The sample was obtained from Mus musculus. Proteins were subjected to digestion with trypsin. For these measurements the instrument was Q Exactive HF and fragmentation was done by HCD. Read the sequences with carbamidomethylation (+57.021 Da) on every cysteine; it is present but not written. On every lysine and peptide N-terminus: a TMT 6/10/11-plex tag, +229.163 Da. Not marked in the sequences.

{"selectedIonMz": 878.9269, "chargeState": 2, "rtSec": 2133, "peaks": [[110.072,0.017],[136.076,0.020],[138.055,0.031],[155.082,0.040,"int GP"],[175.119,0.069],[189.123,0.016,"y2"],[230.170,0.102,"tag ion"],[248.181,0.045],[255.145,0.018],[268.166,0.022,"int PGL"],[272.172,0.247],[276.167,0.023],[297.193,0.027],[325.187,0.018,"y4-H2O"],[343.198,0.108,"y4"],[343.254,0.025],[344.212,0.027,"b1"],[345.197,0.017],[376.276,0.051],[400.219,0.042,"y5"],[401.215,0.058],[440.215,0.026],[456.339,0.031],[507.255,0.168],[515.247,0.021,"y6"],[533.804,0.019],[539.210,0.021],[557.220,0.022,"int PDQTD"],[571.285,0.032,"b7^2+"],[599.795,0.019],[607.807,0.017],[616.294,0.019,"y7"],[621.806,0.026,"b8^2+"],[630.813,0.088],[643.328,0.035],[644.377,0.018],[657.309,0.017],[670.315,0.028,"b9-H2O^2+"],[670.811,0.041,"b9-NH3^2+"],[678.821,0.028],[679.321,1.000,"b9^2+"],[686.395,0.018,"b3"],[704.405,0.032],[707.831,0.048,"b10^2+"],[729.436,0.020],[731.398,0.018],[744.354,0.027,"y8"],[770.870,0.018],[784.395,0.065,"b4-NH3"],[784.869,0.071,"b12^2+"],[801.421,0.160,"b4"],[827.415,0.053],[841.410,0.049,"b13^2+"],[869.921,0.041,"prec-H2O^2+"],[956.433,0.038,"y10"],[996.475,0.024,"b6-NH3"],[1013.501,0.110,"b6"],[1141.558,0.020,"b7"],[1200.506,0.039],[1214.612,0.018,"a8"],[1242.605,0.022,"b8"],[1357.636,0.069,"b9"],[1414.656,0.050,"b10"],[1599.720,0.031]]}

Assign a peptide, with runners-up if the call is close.
NWRDPDQTDGPGLG, probability 99%

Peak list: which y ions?
y2, y4, y5, y6, y7, y8 and y10.